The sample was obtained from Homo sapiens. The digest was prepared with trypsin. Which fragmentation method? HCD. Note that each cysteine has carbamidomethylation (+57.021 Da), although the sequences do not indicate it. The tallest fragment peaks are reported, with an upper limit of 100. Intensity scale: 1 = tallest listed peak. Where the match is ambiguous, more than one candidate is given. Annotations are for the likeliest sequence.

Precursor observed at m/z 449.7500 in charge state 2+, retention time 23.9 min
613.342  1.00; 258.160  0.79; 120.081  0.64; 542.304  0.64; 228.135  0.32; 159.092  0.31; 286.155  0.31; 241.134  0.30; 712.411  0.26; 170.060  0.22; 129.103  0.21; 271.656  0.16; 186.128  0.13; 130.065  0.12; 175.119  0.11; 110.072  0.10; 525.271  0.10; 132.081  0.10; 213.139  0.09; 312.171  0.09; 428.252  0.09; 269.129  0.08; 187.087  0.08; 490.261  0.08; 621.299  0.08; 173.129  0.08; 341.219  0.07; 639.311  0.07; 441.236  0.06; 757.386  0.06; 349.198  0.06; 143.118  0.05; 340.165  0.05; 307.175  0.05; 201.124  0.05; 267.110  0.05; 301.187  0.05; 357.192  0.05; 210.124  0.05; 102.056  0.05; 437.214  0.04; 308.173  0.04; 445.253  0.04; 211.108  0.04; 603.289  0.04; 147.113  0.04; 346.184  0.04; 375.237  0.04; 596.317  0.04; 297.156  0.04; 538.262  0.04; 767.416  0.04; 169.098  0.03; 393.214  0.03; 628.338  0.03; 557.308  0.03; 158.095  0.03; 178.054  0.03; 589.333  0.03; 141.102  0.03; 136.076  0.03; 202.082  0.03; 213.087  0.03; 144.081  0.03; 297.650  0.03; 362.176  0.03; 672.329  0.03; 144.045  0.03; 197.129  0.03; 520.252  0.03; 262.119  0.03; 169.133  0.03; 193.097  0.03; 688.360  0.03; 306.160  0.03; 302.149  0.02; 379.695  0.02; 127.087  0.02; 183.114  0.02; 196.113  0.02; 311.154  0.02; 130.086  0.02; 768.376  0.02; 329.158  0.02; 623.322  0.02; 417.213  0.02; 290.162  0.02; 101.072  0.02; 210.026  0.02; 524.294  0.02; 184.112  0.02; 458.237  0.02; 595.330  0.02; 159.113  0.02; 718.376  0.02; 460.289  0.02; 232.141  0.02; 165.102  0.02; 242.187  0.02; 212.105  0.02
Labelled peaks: 158.095: y1-NH3 | 159.092: imm W | 175.119: y1 | 258.160: a2 | 271.656: y4++ | 286.155: b2 | 297.156: b5-NH3++ | 307.175: y5++ | 357.192: b3 | 441.236: precursor-NH3++ | 445.253: y3 | 542.304: y4 | 596.317: y5-NH3 | 613.342: y5 | 712.411: y6
Possible sequences:
- WVAPRNR [leaning, 75%]